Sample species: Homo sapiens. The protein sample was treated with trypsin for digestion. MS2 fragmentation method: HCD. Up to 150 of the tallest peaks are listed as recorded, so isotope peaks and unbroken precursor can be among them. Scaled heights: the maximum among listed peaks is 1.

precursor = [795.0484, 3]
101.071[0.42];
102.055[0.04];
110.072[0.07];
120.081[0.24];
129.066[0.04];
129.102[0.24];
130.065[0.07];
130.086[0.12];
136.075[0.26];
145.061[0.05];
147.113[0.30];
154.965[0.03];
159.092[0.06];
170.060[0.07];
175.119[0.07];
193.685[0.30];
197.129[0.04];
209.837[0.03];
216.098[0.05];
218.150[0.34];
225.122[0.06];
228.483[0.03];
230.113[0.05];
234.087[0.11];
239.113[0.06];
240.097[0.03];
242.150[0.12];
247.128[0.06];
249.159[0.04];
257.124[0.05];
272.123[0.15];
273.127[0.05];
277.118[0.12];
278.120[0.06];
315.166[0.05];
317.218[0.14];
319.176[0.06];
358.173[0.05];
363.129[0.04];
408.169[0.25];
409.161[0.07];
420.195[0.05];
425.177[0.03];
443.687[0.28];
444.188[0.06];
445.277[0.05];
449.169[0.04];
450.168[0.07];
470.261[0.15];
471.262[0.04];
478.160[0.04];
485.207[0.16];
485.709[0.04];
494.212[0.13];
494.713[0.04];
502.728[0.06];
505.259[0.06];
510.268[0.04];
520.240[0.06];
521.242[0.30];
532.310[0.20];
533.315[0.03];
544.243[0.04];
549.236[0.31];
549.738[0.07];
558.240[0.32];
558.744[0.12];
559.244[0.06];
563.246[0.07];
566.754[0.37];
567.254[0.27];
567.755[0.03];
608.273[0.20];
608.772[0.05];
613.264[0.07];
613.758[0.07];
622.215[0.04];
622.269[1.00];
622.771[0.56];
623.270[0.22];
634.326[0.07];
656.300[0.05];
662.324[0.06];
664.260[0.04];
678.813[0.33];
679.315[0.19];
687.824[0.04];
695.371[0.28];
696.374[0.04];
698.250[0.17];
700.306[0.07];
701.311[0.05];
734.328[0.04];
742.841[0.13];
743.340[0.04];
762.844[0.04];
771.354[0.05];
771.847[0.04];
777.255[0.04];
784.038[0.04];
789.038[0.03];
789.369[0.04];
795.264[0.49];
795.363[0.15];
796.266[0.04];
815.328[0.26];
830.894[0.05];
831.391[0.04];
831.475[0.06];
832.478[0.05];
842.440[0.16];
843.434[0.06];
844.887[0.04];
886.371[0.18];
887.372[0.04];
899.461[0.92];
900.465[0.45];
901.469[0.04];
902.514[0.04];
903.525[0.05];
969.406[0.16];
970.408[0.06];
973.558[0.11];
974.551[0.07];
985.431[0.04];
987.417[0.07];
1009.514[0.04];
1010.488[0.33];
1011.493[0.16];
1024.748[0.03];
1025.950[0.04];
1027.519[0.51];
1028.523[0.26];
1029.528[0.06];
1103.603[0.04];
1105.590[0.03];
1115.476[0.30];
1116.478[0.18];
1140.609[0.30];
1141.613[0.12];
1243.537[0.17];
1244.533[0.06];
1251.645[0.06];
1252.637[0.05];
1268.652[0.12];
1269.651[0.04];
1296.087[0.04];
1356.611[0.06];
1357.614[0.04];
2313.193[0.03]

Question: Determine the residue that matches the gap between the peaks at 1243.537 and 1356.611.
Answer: The residue matching the gap of 113.074 is leucine or isoleucine (L/I), residue mass 113.084.

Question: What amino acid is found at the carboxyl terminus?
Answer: The residue is lysine (K).

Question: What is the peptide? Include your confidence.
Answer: [+42.0106]-IYEDHDATQQLQGFYSQVAK - 0.90

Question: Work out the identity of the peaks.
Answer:
  101.071 Q immonium
  102.055 E immonium
  110.072 H immonium
  120.081 F immonium
  129.102 y1-H2O
  130.086 y1-NH3
  136.075 Y immonium
  147.113 y1
  216.098 int. SQ
  218.150 y2
  242.150 int. QL
  257.124 int. QQ
  315.166 int. SQV
  317.218 y3
  358.173 int. TQQ
  408.169 b6(2+)
  425.177 int. HDAT
  443.687 b7(2+)
  444.188 b7(2+) M+1
  445.277 y4
  471.262 int. TQQL
  485.207 b8-H2O(2+)
  485.709 b8-H2O(2+) M+1
  494.212 b8(2+)
  494.713 b8(2+) M+1
  505.259 y9-H2O(2+)
  532.310 y5
  533.315 y5 M+1
  549.236 b9-H2O(2+)
  549.738 b9-H2O(2+) M+1
  558.240 b9(2+)
  558.744 b9(2+) M+1
  559.244 b9(2+) M+2
  563.246 b4
  613.264 b10-H2O(2+)
  622.269 b10(2+)
  622.771 b10(2+) M+1
  623.270 b10(2+) M+2
  678.813 b11(2+)
  679.315 b11(2+) M+1
  695.371 y6
  696.374 y6 M+1
  700.306 b5
  701.311 b5 M+1
  734.328 b12-NH3(2+)
  742.841 b12(2+)
  743.340 b12(2+) M+1
  762.844 b13-NH3(2+)
  771.354 b13(2+)
  789.038 precursor-H2O(3+)
  789.369 precursor-H2O(3+) M+1
  815.328 b6
  842.440 y7
  844.887 b14(2+)
  886.371 b7
  887.372 b7 M+1
  899.461 y8
  900.465 y8 M+1
  901.469 y8 M+2
  969.406 b8-H2O
  970.408 b8-H2O M+1
  987.417 b8
  1009.514 y9-H2O
  1010.488 y9-NH3
  1011.493 y9-NH3 M+1
  1027.519 y9
  1028.523 y9 M+1
  1029.528 y9 M+2
  1115.476 b9
  1116.478 b9 M+1
  1140.609 y10
  1141.613 y10 M+1
  1243.537 b10
  1244.533 b10 M+1
  1251.645 y11-NH3
  1252.637 y11-NH3 M+1
  1268.652 y11
  1269.651 y11 M+1
  1356.611 b11
  1357.614 b11 M+1

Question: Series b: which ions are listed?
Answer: b4, b5, b6, b7, b8, b9, b10, b11, b12, b13 and b14.